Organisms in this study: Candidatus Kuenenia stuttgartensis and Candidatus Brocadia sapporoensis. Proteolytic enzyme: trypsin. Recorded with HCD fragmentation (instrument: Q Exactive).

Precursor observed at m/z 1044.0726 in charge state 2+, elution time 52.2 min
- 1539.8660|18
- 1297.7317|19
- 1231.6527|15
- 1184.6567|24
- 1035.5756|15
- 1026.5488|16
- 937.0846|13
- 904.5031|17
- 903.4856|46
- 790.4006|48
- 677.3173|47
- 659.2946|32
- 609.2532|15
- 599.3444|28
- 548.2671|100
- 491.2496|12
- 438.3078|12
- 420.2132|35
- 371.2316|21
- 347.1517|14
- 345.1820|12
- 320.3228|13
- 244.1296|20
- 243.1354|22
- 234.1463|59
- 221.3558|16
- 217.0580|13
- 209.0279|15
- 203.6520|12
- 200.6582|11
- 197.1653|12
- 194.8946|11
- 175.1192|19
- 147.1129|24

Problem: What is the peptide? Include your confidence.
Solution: KIEIDKENTIIIEGAGESK
Probability correct: 0.99

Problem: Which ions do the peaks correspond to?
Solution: {"147.1129": "y1", "234.1463": "y2", "243.1354": "IE internal", "244.1296": "DK internal", "345.1820": "y3-H2O", "371.2316": "b3", "420.2132": "y4", "491.2496": "y5", "548.2671": "y6", "599.3444": "b5", "659.2946": "y7-H2O", "677.3173": "y7", "790.4006": "y8", "903.4856": "y9", "1035.5756": "prec-NH3^2", "1184.6567": "b10", "1231.6527": "y12", "1297.7317": "b11", "1539.8660": "b13"}

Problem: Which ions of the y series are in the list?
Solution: y1, y2, y4, y5, y6, y7, y8, y9 and y12.

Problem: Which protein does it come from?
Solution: Chaperonin GroEL (groEL, Q1PXW0, Kuenenia stuttgartiensis), residues 364 to 382; number of other genes with the same peptide: 1.